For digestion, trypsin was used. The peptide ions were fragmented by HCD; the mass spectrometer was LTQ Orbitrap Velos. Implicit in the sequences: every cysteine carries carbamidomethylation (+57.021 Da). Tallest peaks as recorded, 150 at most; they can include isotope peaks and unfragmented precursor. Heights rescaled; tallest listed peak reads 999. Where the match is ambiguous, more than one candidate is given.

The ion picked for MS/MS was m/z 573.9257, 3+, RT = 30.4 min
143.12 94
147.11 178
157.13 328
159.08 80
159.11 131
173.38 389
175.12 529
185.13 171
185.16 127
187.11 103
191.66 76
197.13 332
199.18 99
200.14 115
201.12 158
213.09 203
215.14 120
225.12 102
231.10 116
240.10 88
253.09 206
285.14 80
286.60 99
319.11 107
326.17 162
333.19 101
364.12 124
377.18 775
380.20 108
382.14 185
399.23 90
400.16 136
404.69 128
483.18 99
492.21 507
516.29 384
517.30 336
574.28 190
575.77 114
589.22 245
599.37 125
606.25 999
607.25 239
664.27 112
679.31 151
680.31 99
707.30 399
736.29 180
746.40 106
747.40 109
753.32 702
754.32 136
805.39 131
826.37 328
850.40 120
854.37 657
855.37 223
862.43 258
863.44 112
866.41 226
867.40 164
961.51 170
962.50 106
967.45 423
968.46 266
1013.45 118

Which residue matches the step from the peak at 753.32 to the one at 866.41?
Difference 113.09, in line with leucine or isoleucine (L/I) (residue mass 113.08).

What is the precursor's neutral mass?
Taking the proton mass 1.00728 off the m/z and then multiplying by 3 gives 1718.755 Da.

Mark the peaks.
175.12,y1 +R
377.18,y3 +SD
492.21,y4 +D
606.25,y5 +N
753.32,y6 +F
866.41,y7 +L
575.77,y9 2+ +HF
225.12,b2 +(pyro)-QL
326.17,b3 +T
707.30,b6 +EDH
854.37,b7 +F
967.45,b8 +L
589.22,y5-NH3
736.29,y6-NH3
197.13,a2
679.31,a6
826.37,a7
213.09,internal TE-H2O
215.14,internal LT
231.10,internal TE
253.09,internal DH
364.12,internal EDH-H2O
382.14,internal EDH
400.16,internal DHF
483.18,internal TEDH
607.25,y5 iso1
680.31,a6 iso1
754.32,y6 iso1
855.37,b7 iso1
867.40,y7 iso1
968.46,b8 iso1

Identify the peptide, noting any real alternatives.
{"(pyro)-QLTEDHFLFNDSDR": "very strong, 99%"}